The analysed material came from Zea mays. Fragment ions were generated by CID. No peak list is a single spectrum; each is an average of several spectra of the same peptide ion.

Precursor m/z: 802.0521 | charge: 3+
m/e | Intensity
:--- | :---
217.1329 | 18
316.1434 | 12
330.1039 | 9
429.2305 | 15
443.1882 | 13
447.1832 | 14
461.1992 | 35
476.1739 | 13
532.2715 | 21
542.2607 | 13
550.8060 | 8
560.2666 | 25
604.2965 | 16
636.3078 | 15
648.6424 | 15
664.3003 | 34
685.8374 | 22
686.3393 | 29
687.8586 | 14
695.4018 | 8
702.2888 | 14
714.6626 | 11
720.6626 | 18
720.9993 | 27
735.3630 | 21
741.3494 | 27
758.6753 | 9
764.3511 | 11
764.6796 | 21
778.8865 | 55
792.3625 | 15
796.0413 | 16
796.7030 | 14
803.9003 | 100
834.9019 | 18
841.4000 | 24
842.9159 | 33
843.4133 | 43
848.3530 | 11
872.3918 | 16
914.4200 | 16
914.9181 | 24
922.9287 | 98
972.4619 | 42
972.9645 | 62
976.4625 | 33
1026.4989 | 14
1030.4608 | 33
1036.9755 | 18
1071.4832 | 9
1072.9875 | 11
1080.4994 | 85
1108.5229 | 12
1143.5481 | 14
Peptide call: LMSEVC[Carbamidomethyl]QSVVQLGTMHSEVNR
Probability correct: 0.99
Mods: carbamidomethylation on C6
Matched intensity: 71%
Backbone bonds with an ion: 14 of 20
Order not shown by the fragments: S8-V9, G13-T14, S17-R21
Ions assigned:
y(16) 2+	922.9287
y(19) 2+	1080.4994
y(17) 2+ isotope	972.9645
y(14) 2+	778.8865
y(15) 2+ isotope	843.4133
y(17) 2+	972.4619
b(4)	461.1992
y(9)	1030.4608
y(15) 2+	842.9159
y(12) 2+ isotope	686.3393
y(19) 3+ isotope	720.9993
y(6)	741.3494
b(5)	560.2666
y(16)-NH3 2+ isotope	914.9181
y(12) 2+	685.8374
y(20) 3+ isotope	764.6796
a(5)	532.2715
y(19) 3+	720.6626
a(2)	217.1329
y(18) 2+	1036.9755
y(7)	872.3918
y(5)	604.2965
parent-H2O 3+	796.0413
y(16)-NH3 2+	914.4200
y(11) 2+	636.3078
b(6)-H2O	702.2888
int(MSEV)	447.1832
y(10)	1143.5481
b(4)-H2O	443.1882
int(SEVC[Carbamidomethyl])	476.1739
b(5)-H2O	542.2607
int(SEV)	316.1434
b(7)	848.3530
y(20) 3+	764.3511
y(19)-H2O 2+	1071.4832